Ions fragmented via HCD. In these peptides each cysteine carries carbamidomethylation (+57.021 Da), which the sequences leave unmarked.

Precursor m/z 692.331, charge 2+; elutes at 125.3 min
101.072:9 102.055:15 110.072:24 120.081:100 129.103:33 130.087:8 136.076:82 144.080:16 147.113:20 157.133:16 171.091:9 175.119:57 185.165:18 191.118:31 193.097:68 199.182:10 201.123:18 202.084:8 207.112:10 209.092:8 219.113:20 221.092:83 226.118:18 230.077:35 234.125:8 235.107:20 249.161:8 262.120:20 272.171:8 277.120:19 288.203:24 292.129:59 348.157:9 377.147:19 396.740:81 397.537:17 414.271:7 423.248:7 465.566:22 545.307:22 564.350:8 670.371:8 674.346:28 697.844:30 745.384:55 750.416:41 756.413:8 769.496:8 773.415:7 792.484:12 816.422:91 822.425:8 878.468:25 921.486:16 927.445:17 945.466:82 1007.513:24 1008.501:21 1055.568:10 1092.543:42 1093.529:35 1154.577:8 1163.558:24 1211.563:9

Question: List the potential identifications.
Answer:
- GYAFEAAEEQLR, near certain, 99%

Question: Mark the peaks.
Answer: 101.07 [Imm-Q] | 102.06 [Imm-E] | 120.08 [Imm-F] | 136.08 [Imm-Y] | 175.12 [y1] | 191.12 [int. AF-CO] | 193.10 [a2] | 207.11 [int. YA-CO] | 219.11 [int. AF] | 221.09 [b2] | 235.11 [int. YA] | 277.12 [int. FE] | 288.20 [y2] | 292.13 [b3] | 348.16 [int. AFE] | 545.31 [y4] | 674.35 [y5] | 745.38 [y6] | 816.42 [y7] | 927.45 [y8-H2O] | 945.47 [y8] | 1092.54 [y9] | 1163.56 [y10]

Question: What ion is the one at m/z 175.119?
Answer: The annotation at m/z 175.119 is y1, which stands for the last residue (R), charge 1+.